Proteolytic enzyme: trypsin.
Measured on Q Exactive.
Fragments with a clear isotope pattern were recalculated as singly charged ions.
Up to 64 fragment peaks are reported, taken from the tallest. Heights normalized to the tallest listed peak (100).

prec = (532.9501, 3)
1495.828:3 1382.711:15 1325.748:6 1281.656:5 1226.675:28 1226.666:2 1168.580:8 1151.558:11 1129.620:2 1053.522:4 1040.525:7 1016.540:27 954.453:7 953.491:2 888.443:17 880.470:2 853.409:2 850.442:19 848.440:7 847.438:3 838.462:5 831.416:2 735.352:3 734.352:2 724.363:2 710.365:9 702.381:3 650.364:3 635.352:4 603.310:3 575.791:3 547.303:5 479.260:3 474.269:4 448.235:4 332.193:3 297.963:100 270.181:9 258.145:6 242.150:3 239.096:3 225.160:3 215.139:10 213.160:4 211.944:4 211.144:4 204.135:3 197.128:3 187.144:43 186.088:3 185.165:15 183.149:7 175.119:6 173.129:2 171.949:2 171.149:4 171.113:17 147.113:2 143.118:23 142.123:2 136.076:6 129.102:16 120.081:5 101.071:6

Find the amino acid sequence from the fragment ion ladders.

Precursor m/z 532.9501, charge 3+, neutral mass 1595.828 Da.

y series, reading in from the C-terminus, initial value water plus a proton (19.018):
y1 175.119: +156.101 = R
y3 448.235: +273.116 = a gap, perhaps C(+57.02) + L/I, or S + W
y4 547.303: +99.068 = V
y5 710.365: +163.062 = Y
y6 838.462: +128.097 = K
y7 953.491: +115.029 = D
y8 1040.525: +87.034 = S
y9 1168.580: +128.055 = Q
y10 1281.656: +113.076 = L/I
y11 1382.711: +101.055 = T
The last y ion falls 214.12 short of MH+, which corresponds to a gap, perhaps L/I + T

Partial sequence: (214.12 Da)TLQSDKYV(273.116 Da)R. L is written for L/I.

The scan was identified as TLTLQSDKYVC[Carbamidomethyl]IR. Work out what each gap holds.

214.12 Da is TL, whose residues add up to 214.132.
273.116 Da is C[Carbamidomethyl]I, whose residues add up to 273.115.
The peptide's calculated mass is 1595.834 Da.

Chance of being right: 99%
Labelled peaks: 175.119 is y1; 448.235 is y3; 547.303 is y4; 710.365 is y5; 838.462 is y6; 953.491 is y7; 1040.525 is y8; 1168.580 is y9; 1281.656 is y10; 1382.711 is y11; 215.139 is b2; 1151.558 is y9-NH3; 575.791 is y9-H2O++; 197.128 is b2-H2O; 187.144 is a2; 101.071 is Q immonium; 136.076 is Y immonium